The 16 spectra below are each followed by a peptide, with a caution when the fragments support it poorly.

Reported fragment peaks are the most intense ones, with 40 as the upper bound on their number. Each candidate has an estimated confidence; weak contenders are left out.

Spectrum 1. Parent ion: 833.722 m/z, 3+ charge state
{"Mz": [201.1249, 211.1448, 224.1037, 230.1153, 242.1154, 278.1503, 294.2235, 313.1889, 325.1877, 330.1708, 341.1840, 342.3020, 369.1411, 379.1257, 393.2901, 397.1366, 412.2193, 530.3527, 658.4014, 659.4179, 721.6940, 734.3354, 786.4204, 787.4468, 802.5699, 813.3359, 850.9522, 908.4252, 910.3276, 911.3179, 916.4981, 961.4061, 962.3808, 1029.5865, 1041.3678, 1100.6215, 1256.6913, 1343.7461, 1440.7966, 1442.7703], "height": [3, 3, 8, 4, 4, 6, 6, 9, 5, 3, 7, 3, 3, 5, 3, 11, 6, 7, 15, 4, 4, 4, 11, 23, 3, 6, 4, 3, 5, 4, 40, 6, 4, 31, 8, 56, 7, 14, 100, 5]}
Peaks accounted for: internal SL 201.1249 | internal PSG-H2O 224.1037 | a2 230.1153 | internal PSG 242.1154 | y2 294.2235 | internal PSGV 341.1840 | y3 393.2901 | internal PSGVA 412.2193 | y4 530.3527 | y6 658.4014 | y15^2+ 786.4204 | y7 787.4468 | y16^2+ 850.9522 | b8-H2O 910.3276 | b8-NH3 911.3179 | y8 916.4981 | b9-H3PO4 961.4061 | y9 1029.5865 | b9-H2O 1041.3678 | y10 1100.6215 | y12 1256.6913 | y13 1343.7461 | y14 1440.7966
First choice: QESSS[+79.9663]SLEMPSGVALEEGAHVLR[+6.0201]
Posterior probability: 25%
Also possible: QESS[+79.9663]SSLEMPSGVALEEGAHVLR[+6.0201] [25%]; QESSSS[+79.9663]LEMPSGVALEEGAHVLR[+6.0201] [20%]; QES[+79.9663]SSSLEMPSGVALEEGAHVLR[+6.0201] [20%]
From protein: Trafficking protein particle complex subunit 10 (TRAPPC10, P48553)

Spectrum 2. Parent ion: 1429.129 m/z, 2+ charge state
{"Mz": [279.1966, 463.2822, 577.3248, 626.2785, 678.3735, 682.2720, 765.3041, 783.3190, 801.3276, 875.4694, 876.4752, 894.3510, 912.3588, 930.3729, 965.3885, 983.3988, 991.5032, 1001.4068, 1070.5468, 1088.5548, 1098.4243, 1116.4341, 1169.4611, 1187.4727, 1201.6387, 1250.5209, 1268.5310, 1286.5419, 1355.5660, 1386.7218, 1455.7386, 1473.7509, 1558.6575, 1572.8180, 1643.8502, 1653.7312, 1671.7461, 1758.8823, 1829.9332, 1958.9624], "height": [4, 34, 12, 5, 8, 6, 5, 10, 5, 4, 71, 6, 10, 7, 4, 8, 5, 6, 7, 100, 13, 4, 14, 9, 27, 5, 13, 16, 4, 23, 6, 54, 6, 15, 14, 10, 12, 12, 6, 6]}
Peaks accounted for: y3 279.1966 | y5 463.2822 | y6 577.3248 | internal PDPTTN 626.2785 | y7 678.3735 | b8-H3PO4 801.3276 | y9 876.4752 | b9-H3PO4 930.3729 | y10 991.5032 | b10-H3PO4 1001.4068 | y11-H2O 1070.5468 | y11 1088.5548 | b11-H3PO4 1116.4341 | b12-H3PO4 1187.4727 | y12 1201.6387 | b13-H3PO4 1286.5419 | y14 1386.7218 | y15-H2O 1455.7386 | y15 1473.7509 | b16-H3PO4 1558.6575 | y16 1572.8180 | y17 1643.8502 | b17-H3PO4 1671.7461 | y18 1758.8823 | y19 1829.9332 | y20 1958.9624
First choice: EEGS[+79.9663]LSDTEADAVSGQLPDPTTNPSAGK[+4.0251]
Posterior probability: 50%
Also possible: EEGSLS[+79.9663]DTEADAVSGQLPDPTTNPSAGK[+4.0251] [40%]; EEGSLSDT[+79.9663]EADAVSGQLPDPTTNPSAGK[+4.0251] [10%]
From protein: Leucine-rich repeat-containing protein 47 (LRRC47, Q8N1G4)

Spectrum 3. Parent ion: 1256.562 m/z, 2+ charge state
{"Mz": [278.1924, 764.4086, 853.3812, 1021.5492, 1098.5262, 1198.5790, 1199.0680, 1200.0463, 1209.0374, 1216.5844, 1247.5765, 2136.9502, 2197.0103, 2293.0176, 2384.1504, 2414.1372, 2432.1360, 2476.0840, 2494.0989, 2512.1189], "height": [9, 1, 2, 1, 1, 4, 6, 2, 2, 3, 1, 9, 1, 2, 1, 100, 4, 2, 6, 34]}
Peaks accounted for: y2 278.1924 | b6 764.4086 | b9 1021.5492 | precursor-H2O^2+ 1247.5765 | b21-H3PO4 2136.9502 | precursor 2512.1189
First choice: LR[+6.0201]EVMESAVGNSSGSGQNEES[+79.9663]PR[+6.0201]
Posterior probability: 40%
Also possible: LR[+6.0201]EVMESAVGNS[+79.9663]SGSGQNEESPR[+6.0201] [5%]; LR[+6.0201]EVMESAVGNSS[+79.9663]GSGQNEESPR[+6.0201] [5%]; LR[+6.0201]EVMESAVGNSSGS[+79.9663]GQNEESPR[+6.0201] [5%]

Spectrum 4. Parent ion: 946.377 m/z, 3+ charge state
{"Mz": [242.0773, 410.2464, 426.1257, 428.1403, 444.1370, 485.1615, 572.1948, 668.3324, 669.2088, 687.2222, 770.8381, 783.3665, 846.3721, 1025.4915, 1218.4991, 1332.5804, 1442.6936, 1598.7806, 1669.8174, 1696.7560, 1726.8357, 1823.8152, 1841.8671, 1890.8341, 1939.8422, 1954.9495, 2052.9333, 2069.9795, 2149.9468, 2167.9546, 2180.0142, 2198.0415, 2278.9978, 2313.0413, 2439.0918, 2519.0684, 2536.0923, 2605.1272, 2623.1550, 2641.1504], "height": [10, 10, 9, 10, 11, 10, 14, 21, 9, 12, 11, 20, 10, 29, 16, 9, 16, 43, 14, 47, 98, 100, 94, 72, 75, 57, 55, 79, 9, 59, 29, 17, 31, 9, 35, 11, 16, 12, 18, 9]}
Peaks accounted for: b3-H2O 242.0773 | y4 410.2464 | b5-H3PO4 444.1370 | b6-H3PO4 572.1948 | y6 668.3324 | b7-H3PO4 687.2222 | y13^2+ 770.8381 | y7 783.3665 | y9 1025.4915 | y13-H3PO4 1442.6936 | y15-H3PO4 1598.7806 | y16-H3PO4 1669.8174 | y15 1696.7560 | y17-H3PO4 1726.8357 | y18-H3PO4 1841.8671 | y18 1939.8422 | y19-H3PO4 1954.9495 | y19 2052.9333 | y20-H3PO4 2069.9795 | y20-H2O 2149.9468 | y20 2167.9546 | y21-H3PO4 2198.0415 | y21-NH3 2278.9978 | y22-H3PO4 2313.0413
First choice: DSGS[+79.9663]DQDLDGAGVR[+6.0201]AS[+79.9663]DLEDEESAAR[+6.0201]
Posterior probability: 50%
Also possible: DS[+79.9663]GSDQDLDGAGVR[+6.0201]AS[+79.9663]DLEDEESAAR[+6.0201] [50%]
From protein: Zinc finger CCCH domain-containing protein 18 (ZC3H18, Q86VM9)

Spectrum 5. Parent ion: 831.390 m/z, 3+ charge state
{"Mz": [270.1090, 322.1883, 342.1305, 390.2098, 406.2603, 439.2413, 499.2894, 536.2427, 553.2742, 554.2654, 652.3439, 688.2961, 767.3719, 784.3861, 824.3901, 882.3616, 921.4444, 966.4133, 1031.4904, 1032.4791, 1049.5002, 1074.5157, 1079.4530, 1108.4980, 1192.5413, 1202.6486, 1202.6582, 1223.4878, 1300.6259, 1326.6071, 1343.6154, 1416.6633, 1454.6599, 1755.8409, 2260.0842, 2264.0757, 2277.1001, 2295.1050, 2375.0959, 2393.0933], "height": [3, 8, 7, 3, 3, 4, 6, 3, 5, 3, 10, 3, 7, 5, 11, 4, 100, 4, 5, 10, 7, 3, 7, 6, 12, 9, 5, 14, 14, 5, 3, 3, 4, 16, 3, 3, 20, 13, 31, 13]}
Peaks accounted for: y4 406.2603 | b4 536.2427 | b9 1079.4530 | b10 1192.5413 | y11-H3PO4 1202.6486 | y11 1300.6259
First choice: K[+4.0251]ENC[+57.0215]PAC[+57.0215]SQLPQNIQFS[+79.9663]PSAK[+4.0251]
Posterior probability: 60%

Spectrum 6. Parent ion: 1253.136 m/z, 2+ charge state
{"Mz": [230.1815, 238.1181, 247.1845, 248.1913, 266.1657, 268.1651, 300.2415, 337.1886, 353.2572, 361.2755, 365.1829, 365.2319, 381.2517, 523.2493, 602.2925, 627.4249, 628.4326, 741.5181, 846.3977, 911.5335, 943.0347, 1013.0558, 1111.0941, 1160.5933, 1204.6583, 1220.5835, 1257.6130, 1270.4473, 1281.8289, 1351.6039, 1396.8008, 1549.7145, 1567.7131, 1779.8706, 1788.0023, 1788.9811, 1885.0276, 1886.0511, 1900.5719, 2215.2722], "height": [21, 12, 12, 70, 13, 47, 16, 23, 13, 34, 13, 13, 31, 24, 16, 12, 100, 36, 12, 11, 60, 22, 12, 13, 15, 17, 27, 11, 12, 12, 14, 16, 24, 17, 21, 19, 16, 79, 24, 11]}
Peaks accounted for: y2-H2O 230.1815 | y2 248.1913 | internal PVA 268.1651 | y3 361.2755 | b4-H2O 365.1829 | internal AVLP 381.2517 | b6-H3PO4 523.2493 | y6 628.4326 | y7 741.5181 | y17^2+ 943.0347 | y19-H3PO4^2+ 1013.0558 | y21-H3PO4^2+ 1111.0941 | y12 1281.8289 | b15-H3PO4 1567.7131 | b17-H3PO4 1779.8706 | y16 1788.0023 | y17 1885.0276
First choice: EGPVAS[+79.9663]PPFM[+15.9949]DLEQAVLPAVIPK[+4.0251]
Posterior probability: 90%
From protein: Serine/threonine-protein kinase WNK1 (WNK1, Q9H4A3)

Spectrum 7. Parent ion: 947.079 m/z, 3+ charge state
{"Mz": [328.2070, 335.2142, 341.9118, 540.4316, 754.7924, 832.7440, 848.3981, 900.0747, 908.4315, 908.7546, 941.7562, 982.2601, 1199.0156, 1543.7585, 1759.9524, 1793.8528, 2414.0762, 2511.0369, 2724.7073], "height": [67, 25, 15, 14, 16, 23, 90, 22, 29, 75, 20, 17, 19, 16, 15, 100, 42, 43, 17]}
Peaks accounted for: y2 328.2070 | y16-H3PO4^2+ 908.4315 | b20^2+ 1199.0156 | b21-H3PO4 2414.0762
First choice: R[+6.0201]NSC[+57.0215]NQC[+57.0215]NEPR[+6.0201]PEDSR[+6.0201]PS[+79.9663]GGDFR[+6.0201]
Posterior probability: 25%
Also possible: R[+6.0201]NS[+79.9663]C[+57.0215]NQC[+57.0215]NEPR[+6.0201]PEDSR[+6.0201]PSGGDFR[+6.0201] [20%]; R[+6.0201]NSC[+57.0215]NQC[+57.0215]NEPR[+6.0201]PEDS[+79.9663]R[+6.0201]PSGGDFR[+6.0201] [15%]

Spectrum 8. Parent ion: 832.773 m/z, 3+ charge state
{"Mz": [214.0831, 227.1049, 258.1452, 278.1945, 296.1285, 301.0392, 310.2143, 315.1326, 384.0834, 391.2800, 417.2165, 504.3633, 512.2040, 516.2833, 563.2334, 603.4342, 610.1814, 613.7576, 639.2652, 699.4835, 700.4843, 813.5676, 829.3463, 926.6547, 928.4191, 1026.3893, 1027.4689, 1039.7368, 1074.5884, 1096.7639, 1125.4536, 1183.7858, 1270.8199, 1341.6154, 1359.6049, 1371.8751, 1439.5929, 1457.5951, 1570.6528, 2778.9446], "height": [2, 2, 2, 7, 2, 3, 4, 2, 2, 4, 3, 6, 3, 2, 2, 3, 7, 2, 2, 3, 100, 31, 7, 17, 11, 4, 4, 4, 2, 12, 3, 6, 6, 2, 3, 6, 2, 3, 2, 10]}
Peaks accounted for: internal PE 227.1049 | internal SGL 258.1452 | y2 278.1945 | internal LPV 310.2143 | b3 384.0834 | y3 391.2800 | internal PGYV 417.2165 | y4 504.3633 | b5-H3PO4 512.2040 | internal PGYVV 516.2833 | y5 603.4342 | b5 610.1814 | y6 700.4843 | y7 813.5676 | b8-H3PO4 829.3463 | y8 926.6547 | b9-H3PO4 928.4191 | b9 1026.3893 | b10-H3PO4 1027.4689 | y9 1039.7368 | y10 1096.7639 | b10 1125.4536 | y11 1183.7858 | y12 1270.8199 | b14-H3PO4 1359.6049 | y13 1371.8751 | b14-H2O 1439.5929 | b14 1457.5951 | b15 1570.6528
First choice: S[+79.9663]ESPEPGYVVTSSGLLLPVLLPR[+6.0201]
Posterior probability: 50%
Also possible: SES[+79.9663]PEPGYVVTSSGLLLPVLLPR[+6.0201] [50%]
From protein: Alsin (ALS2, Q96Q42)

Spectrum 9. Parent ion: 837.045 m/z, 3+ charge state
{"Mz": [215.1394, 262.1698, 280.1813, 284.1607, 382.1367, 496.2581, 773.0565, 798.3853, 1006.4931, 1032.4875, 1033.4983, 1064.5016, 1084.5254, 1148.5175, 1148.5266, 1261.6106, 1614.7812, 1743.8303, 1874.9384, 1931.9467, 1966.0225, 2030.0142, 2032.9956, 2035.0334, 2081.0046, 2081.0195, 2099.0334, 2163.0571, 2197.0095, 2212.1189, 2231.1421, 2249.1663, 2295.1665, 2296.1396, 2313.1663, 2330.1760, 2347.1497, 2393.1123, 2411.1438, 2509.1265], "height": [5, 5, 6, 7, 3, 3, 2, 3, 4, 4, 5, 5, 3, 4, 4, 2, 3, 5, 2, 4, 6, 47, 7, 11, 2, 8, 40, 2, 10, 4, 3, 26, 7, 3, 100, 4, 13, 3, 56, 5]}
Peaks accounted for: b2 215.1394 | y2-H2O 262.1698 | y2 280.1813 | b3-H3PO4 284.1607 | b3 382.1367 | y4 496.2581 | y8 1033.4983 | y18^2+ 1064.5016 | y9-CH4SO 1084.5254 | y9 1148.5266 | y10 1261.6106 | y14-H3PO4 1614.7812 | y15-H3PO4 1743.8303 | y18-H3PO4 2030.0142 | y19-H3PO4 2197.0095 | precursor 2509.1265
First choice: TLS[+79.9663]PGK[+4.0251]ENVS[+79.9663]ALDM[+15.9949]EK[+4.0251]ESEEK[+4.0251]
Posterior probability: 90%
From protein: Pinin (PNN, Q9H307)

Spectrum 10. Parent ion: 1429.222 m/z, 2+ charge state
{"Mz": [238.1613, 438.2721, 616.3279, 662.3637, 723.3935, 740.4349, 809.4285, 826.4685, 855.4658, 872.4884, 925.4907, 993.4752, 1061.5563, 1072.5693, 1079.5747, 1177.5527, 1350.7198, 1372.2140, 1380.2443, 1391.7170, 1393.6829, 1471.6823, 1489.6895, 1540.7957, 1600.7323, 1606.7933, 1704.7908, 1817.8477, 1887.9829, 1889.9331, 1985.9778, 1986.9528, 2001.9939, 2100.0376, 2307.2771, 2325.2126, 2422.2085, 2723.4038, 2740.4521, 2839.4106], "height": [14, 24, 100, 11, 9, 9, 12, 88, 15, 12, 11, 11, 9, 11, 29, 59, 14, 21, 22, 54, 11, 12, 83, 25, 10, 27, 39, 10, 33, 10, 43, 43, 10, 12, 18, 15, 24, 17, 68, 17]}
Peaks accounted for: y2 238.1613 | internal PILN 438.2721 | y6 616.3279 | b7-H2O 740.4349 | y8-NH3 809.4285 | y8 826.4685 | b8-NH3 855.4658 | b8 872.4884 | y9 993.4752 | y11-H3PO4 1079.5747 | y11 1177.5527 | b13-H2O 1350.7198 | precursor-H3PO4^2+ 1380.2443 | y14-H3PO4 1391.7170 | y14-H2O 1471.6823 | y14 1489.6895 | y15-NH3 1600.7323 | y16-H3PO4 1606.7933 | y16 1704.7908 | y17 1817.8477 | y19-H3PO4 1887.9829 | y19 1985.9778 | y20-H3PO4 2001.9939 | y20 2100.0376 | y23-H3PO4 2325.2126
First choice: SLSFPILNPALSQPSQPSS[+79.9663]PLPGSHGR[+6.0201]
Posterior probability: 80%
Also possible: SLSFPILNPALSQPSQPS[+79.9663]SPLPGSHGR[+6.0201] [5%]
From protein: RING finger protein 214 (RNF214, Q8ND24)

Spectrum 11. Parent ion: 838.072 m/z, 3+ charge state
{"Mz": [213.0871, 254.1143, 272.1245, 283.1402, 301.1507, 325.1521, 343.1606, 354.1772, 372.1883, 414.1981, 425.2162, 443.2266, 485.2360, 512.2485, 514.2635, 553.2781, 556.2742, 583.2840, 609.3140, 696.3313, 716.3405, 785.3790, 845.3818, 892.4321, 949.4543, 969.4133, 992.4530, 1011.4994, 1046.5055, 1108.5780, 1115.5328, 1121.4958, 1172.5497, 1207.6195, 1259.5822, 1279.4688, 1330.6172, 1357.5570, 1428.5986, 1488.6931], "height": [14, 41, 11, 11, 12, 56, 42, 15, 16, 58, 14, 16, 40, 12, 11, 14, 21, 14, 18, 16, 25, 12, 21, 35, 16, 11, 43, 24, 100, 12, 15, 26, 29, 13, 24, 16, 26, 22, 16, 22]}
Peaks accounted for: b4 514.2635 | b5-H2O 583.2840 | b8 892.4321 | y8 1011.4994 | y10 1207.6195
First choice: VWDISHPGNK[+4.0251]S[+79.9663]PVSQLDC[+57.0215]LNR[+6.0201]
Posterior probability: 30%

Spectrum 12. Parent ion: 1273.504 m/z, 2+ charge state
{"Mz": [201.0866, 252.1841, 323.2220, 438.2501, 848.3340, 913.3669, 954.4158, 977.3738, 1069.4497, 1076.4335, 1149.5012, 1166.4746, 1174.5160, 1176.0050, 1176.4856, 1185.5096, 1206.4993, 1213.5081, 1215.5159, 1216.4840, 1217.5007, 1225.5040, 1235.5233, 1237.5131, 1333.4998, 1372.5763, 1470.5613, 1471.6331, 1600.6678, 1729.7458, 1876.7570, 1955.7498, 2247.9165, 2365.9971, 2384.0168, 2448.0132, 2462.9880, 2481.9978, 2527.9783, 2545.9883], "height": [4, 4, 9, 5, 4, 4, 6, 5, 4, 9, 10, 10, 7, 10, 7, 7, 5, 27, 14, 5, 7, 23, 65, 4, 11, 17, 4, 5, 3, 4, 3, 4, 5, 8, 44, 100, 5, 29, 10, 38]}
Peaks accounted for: b2 201.0866 | y2 252.1841 | y3 323.2220 | y4 438.2501 | b7 848.3340 | y8 954.4158 | b8 977.3738 | y9 1069.4497 | b9 1076.4335 | b10-CH4SO 1149.5012 | a10 1185.5096 | b10 1213.5081 | y11-H3PO4 1235.5233 | y11 1333.4998 | y12-H3PO4 1372.5763 | y12 1470.5613 | y13-H3PO4 1471.6331 | y14-H3PO4 1600.6678 | y15-H3PO4 1729.7458 | y16-H3PO4 1876.7570 | y19-H3PO4 2247.9165 | precursor 2545.9883
First choice: AELEEM[+15.9949]EEVHPS[+79.9663]DEEEEDATK[+4.0251]
Posterior probability: 99%
From protein: Microtubule-associated protein 1A (MAP1A, P78559)

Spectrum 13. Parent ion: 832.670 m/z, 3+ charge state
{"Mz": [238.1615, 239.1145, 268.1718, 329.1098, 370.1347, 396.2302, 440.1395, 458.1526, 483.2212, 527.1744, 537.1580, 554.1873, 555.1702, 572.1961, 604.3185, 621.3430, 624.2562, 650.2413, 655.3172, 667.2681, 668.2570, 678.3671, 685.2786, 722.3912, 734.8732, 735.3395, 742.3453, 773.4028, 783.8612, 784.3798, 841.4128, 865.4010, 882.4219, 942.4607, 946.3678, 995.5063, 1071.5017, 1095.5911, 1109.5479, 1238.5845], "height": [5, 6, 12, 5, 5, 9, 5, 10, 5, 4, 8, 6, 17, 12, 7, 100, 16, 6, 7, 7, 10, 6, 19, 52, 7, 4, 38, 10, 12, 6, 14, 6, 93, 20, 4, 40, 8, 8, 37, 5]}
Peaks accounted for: y2 238.1615 | b2 239.1145 | b6-H3PO4 624.2562 | y6 655.3172 | y7 742.3453 | y8 841.4128 | y9 942.4607 | y10 1071.5017
First choice: THC[+57.0215]AAT[+79.9663]PSSSEDTETVSNSSEGR[+6.0201]
Posterior probability: 60%
Also possible: THC[+57.0215]AATPS[+79.9663]SSEDTETVSNSSEGR[+6.0201] [5%]; THC[+57.0215]AATPSSS[+79.9663]EDTETVSNSSEGR[+6.0201] [5%]; THC[+57.0215]AATPSS[+79.9663]SEDTETVSNSSEGR[+6.0201] [5%]

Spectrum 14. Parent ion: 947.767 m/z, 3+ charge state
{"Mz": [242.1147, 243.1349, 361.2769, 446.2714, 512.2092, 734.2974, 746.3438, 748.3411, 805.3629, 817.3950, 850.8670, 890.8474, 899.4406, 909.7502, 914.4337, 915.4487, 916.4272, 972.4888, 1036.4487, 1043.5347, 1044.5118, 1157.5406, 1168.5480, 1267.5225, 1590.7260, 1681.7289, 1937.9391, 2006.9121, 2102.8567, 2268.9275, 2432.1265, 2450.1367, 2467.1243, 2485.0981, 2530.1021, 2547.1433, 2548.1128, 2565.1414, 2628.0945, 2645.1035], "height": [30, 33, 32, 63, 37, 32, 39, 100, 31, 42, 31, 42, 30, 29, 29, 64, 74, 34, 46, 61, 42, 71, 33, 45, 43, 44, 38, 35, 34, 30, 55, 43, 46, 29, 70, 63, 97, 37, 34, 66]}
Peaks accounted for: b2 243.1349 | y8 972.4888 | b18^2+ 1036.4487 | y9 1043.5347 | y14 1590.7260 | b14-H2O 1681.7289 | y17 1937.9391
First choice: IETM[+15.9949]NK[+4.0251]S[+79.9663]PHISNC[+57.0215]SVASDYLDLDK[+4.0251]
Posterior probability: 55%
Also possible: IET[+79.9663]M[+15.9949]NK[+4.0251]SPHISNC[+57.0215]SVASDYLDLDK[+4.0251] [10%]

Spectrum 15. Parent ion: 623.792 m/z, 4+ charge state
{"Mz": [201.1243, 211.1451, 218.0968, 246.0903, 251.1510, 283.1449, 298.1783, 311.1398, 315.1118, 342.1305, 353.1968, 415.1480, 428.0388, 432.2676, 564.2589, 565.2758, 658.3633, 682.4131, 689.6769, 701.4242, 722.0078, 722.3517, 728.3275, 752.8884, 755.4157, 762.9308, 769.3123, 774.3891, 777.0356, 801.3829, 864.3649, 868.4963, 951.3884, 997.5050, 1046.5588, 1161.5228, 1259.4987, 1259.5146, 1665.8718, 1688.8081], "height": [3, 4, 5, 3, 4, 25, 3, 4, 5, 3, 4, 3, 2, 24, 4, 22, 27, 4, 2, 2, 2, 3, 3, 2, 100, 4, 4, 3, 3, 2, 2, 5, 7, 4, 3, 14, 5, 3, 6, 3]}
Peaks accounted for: y5^2+ 283.1449 | internal SPL 298.1783 | b2 311.1398 | y3 353.1968 | y7-H2O^2+ 415.1480 | y5 565.2758 | y20^3+ 777.0356 | y14^2+ 801.3829 | y8-H3PO4 864.3649 | y9-H3PO4 951.3884 | y11-H3PO4 1161.5228 | y11 1259.4987 | y15 1688.8081
First choice: YFQDLHSPLK[+4.0251]PLSDS[+79.9663]DPDSDK[+4.0251]
Posterior probability: 60%
Also possible: YFQDLHSPLK[+4.0251]PLS[+79.9663]DSDPDSDK[+4.0251] [30%]
From protein: Zinc finger protein 653 (ZNF653, Q96CK0)

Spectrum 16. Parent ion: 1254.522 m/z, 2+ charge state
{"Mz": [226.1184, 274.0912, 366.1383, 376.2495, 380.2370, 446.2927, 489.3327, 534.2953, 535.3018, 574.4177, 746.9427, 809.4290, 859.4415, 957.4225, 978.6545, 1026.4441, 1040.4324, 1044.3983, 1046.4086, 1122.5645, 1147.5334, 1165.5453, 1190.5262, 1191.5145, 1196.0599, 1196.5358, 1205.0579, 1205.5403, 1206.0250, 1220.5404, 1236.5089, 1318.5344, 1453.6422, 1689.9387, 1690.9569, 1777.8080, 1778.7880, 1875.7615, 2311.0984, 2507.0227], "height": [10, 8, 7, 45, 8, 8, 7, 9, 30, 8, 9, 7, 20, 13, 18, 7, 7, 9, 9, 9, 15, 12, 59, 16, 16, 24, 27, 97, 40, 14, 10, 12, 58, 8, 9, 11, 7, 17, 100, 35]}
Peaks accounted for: y5 535.3018 | y9-H3PO4 859.4415 | y9 957.4225 | y10-H3PO4 1026.4441 | b9 1190.5262 | precursor-H3PO4^2+ 1205.5403 | y12-H3PO4 1220.5404 | y12 1318.5344 | b12-H3PO4 1453.6422 | b16-H3PO4 1875.7615
First choice: SSEFEDFWR[+6.0201]PPS[+79.9663]PSAS[+79.9663]PASEK[+4.0251]
Posterior probability: 50%
Also possible: SSEFEDFWR[+6.0201]PPS[+79.9663]PS[+79.9663]ASPASEK[+4.0251] [5%]

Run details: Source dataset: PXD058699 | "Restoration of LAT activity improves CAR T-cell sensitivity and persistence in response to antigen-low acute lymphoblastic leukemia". Organism: Homo sapiens. enzyme=trypsin. The experiment used Q Exactive HF-X as its mass spectrometer. These are deconvoluted peaks, so an ion of higher charge, the precursor included, can appear at its 1+ m/z.